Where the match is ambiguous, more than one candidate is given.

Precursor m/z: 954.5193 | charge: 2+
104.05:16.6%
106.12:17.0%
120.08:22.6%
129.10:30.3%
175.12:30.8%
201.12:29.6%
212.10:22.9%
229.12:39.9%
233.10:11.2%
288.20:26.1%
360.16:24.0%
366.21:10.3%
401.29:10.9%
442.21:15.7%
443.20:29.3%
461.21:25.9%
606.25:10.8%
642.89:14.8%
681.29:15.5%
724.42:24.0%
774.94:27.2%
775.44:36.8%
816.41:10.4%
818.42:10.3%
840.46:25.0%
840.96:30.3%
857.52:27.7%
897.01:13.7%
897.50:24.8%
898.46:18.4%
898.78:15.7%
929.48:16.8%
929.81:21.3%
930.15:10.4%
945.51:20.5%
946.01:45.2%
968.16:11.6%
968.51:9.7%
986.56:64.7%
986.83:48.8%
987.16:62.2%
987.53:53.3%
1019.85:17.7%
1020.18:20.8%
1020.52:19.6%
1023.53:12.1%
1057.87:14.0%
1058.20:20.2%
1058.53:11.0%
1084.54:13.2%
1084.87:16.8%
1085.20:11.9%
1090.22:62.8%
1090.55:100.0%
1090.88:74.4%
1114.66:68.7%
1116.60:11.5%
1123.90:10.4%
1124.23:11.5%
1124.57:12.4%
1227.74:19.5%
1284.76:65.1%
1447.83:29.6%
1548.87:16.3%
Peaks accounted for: 175.12: y1 +R; 288.20: y2 +L; 401.29: y3 +I; 857.52: y7; 986.56: y8 +E; 1114.66: y9 +K; 1227.74: y10 +L; 1284.76: y11 +G; 642.89: y11^2; 1447.83: y12 +Y; 724.42: y12^2; 1548.87: y13 +T; 774.94: y13^2; 840.46: y14^2 +M; 897.01: y15^2 +L; 229.12: b2 +DL; 360.16: b3 +M; 461.21: b4 +T; 681.29: b6 +YG; 443.20: b4-H2O; 606.25: b5-H2O; 201.12: a2; 945.51: p-H2O^2; 946.01: p-NH3^2; 233.10: internal MT; 104.05: imm. M; 775.44: y13^2 M+1; 840.96: y14^2 M+1; 897.50: y15^2 M+1
Peptide call: DLMTYGLKENTQLILR
Probability: 99%
Mods: none
Elemental formula: C84H142N22O26S
Theoretical neutral mass: 1907.0186 Da
Error: +2.8 ppm
Explained intensity: 49%
Backbone bonds with an ion: 12 of 15
Taxon: Akkermansia muciniphila
Observed mass: 1907.024 Da
Order taken from the database: N10-L13

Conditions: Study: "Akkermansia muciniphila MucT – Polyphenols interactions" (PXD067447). Organism(s): Akkermansia muciniphila ATCC BAA-835. Cleavage enzyme: trypsin. MS instrument: Orbitrap Exploris 480 | fragmentation: HCD.